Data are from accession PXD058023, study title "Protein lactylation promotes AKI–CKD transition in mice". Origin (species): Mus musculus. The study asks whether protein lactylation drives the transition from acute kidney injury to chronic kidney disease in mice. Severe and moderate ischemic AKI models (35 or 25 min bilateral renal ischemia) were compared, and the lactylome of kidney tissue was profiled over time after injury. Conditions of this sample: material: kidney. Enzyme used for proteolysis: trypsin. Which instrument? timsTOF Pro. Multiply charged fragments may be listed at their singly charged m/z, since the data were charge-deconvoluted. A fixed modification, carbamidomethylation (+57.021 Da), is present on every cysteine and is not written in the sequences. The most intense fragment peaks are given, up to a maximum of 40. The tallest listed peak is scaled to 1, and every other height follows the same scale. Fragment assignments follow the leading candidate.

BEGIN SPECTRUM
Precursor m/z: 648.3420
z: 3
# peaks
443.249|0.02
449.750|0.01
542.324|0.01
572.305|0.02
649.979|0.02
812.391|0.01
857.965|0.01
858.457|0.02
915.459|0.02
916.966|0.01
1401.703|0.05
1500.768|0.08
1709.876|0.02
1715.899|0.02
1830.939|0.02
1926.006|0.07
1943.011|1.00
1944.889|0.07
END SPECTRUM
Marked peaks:
ion	m/z
y12	1401.70
y13	1500.77
y14++	857.97
y14+++	572.31
y15++	915.46
b3	443.25
b4	542.32
b7++	449.75
b14	1709.88
parent	1943.01
Leading candidate: IDK[+86.0368]VNEIVETNRPDSK 40%; else something else 60%
Precursor neutral mass: 1942.004 Da